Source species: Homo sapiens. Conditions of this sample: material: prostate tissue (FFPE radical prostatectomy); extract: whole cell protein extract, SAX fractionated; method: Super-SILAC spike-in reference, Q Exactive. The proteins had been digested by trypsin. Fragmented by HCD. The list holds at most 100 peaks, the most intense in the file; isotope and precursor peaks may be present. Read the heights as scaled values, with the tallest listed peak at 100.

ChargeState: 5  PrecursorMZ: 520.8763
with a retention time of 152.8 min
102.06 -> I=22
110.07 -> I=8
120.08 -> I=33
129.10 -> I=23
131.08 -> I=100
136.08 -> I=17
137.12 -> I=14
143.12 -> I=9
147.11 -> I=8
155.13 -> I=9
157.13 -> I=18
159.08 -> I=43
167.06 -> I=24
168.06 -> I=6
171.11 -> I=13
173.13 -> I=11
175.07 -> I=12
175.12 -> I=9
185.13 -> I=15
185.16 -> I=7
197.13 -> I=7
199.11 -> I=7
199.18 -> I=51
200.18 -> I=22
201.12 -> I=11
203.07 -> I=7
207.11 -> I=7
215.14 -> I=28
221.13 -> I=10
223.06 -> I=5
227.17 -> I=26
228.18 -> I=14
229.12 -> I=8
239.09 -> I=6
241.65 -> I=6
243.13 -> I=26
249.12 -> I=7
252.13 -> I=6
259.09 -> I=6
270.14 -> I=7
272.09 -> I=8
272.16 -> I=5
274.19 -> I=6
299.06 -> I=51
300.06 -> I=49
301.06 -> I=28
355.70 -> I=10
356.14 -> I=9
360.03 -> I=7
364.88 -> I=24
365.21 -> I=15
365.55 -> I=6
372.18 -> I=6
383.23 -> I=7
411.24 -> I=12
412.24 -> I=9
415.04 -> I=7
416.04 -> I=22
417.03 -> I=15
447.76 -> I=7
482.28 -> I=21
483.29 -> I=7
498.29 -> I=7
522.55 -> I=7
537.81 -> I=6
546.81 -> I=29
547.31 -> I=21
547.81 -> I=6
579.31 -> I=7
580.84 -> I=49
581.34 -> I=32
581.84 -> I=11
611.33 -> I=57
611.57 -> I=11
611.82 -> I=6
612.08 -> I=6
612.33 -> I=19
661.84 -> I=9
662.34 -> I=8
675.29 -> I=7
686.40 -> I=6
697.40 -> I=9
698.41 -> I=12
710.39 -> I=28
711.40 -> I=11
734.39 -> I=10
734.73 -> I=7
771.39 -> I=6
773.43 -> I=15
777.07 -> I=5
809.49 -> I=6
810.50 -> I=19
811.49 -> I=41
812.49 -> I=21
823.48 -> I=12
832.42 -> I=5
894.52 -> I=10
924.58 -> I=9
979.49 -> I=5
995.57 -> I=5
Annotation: y(1)+ 175.12 | y(2)+ 274.19 | y(3)+ 411.24 | y(4)+ 482.28 | y(4)++ 241.65 | y(5)+ 611.33 | y(6)+ 710.39 | y(6)++ 355.70 | y(7)+ 823.48 | y(8)+ 894.52 | y(8)++ 447.76 | y(9)+ 995.57 | y(9)++ 498.29 | y(10)++ 546.81 | y(10)+++ 364.88 | y(20)+++ 777.07 | b(2)+ 159.08 | b(3)+ 272.16 | y(10)-H2O++ 537.81 | a(2)+ 131.08 | int PTA-H2O 252.13 | int PTA 270.14 | int LEE 372.18 | imm. E 102.06 | imm. H 110.07 | imm. F 120.08 | y(10)+++ 13C 365.21 | y(10)+++ 13C2 365.55 | y(4)+ 13C 483.29 | y(10)++ 13C 547.31 | y(10)++ 13C2 547.81 | y(6)+ 13C 711.40
ID: SALEEFSKMKEEVPTALVEAHVR
Chance of being right: 99%
Chemical formula: C114H186N30O37S; Source protein: SWI/SNF complex subunit SMARCC2 (SMARCC2, Q8TAQ2); Position in protein: 695-717; Neutral mass: 2599.345 Da; Order not fixed by the main ion series: S1-A2, E4-V13